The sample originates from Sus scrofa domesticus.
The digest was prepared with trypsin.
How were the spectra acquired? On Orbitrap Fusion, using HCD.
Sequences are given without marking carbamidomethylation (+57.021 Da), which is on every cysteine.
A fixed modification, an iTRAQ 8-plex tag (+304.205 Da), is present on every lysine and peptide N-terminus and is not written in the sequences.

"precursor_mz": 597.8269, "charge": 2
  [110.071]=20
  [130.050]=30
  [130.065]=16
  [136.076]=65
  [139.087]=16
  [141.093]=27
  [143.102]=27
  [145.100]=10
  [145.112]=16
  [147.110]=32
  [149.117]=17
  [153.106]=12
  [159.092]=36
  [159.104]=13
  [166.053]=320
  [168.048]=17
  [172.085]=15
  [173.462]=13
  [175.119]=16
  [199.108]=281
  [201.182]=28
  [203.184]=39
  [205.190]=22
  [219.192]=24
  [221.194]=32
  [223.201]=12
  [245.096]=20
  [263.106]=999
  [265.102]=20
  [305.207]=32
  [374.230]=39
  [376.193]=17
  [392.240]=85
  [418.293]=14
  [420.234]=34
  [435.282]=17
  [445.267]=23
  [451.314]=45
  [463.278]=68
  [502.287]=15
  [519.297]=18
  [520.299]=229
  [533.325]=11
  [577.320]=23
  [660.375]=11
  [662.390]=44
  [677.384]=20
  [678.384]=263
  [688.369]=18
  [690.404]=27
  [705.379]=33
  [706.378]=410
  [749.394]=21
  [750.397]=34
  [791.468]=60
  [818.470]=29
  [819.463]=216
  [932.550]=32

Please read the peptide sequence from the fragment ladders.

Precursor record: m/z 597.8269 | charge 2+ | neutral mass 1193.639 Da.

Here is the y series, read from the C-terminus and starting from water plus a proton (19.018):
y1 166.053: +147.035 = M(+15.99)
y2 263.106: +97.053 = P
y3 376.193: +113.087 = L/I
How far from the last y ion to MH+? 818.45 = residues left unassigned

For the b series, read from the N-terminus and start from a proton (1.007):
b1 392.240: +391.233 = S with the terminal +304.21
b2 463.278: +71.038 = A
b3 520.299: +57.021 = G
b4 706.378: +186.079 = W
b5 819.463: +113.085 = L/I
b6 932.550: +113.087 = L/I
Subtract the last b ion from the whole peptide (MH+, less water): 244.09 = possibly D + E, or M(+15.99) + P (order not shown)

Spectrum assigned to SAGWIIPM(ox) (calc. 1193.642 Da). The masses do not tell L from I, so that choice is not read from the ladders.

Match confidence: 98%
Peak labels:
m/z 166.053: y1
m/z 263.106: y2
m/z 376.193: y3
m/z 392.240: b1
m/z 463.278: b2
m/z 520.299: b3
m/z 706.378: b4
m/z 819.463: b5
m/z 932.550: b6
m/z 199.108: y2-CH4SO
m/z 245.096: y2-H2O
m/z 445.267: b2-H2O
m/z 502.287: b3-H2O
m/z 688.369: b4-H2O
m/z 435.282: a2
m/z 678.384: a4
m/z 791.468: a5
m/z 159.092: imm. W